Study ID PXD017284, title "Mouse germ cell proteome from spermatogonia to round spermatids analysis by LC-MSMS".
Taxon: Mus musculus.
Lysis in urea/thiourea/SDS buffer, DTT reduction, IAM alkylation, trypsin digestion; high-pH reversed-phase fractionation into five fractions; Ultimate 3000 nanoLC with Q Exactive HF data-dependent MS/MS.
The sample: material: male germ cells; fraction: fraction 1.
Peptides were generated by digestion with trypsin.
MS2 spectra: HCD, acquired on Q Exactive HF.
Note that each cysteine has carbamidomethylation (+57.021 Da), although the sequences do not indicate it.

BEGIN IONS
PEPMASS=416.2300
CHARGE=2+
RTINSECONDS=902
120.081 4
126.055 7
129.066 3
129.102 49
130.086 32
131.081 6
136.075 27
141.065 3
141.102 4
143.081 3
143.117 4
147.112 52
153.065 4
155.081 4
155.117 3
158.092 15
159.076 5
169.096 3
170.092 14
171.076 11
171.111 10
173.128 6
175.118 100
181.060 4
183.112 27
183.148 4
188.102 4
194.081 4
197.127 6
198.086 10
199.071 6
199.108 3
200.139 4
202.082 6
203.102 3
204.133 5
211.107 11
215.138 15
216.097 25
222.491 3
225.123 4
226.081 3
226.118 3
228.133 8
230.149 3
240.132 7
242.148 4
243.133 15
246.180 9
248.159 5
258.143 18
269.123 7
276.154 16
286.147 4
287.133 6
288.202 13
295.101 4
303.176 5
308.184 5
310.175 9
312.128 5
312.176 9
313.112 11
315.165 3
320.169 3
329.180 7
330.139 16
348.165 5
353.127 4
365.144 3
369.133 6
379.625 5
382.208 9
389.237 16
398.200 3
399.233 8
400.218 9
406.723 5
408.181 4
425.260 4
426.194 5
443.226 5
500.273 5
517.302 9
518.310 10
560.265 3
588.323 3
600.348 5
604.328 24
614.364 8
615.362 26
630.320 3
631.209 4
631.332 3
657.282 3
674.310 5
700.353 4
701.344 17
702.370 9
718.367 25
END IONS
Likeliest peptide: LNSQIEK (confidence 99%)
Formula: C35H62N10O13
Calculated monoisotopic mass: 830.4498 Da
Explained intensity: 34%
Species: Mus musculus
Observed mass: 830.445 Da
Marked peaks: 147.112 (y1), 129.102 (y1-H2O), 130.086 (y1-NH3), 718.367 (y6), 604.328 (y5), 258.143 (y2-H2O), 701.344 (y6-NH3), 276.154 (y2), 330.139 (int NSQ), 389.237 (y3), 211.107 (b2-NH3), 517.302 (y4), 228.133 (b2), 329.180 (int SQI), 312.128 (int NSQ-H2O), 443.226 (b4), 426.194 (b4-NH3), 500.273 (y4-NH3), 200.139 (a2), 700.353 (y6-H2O), 315.165 (b3)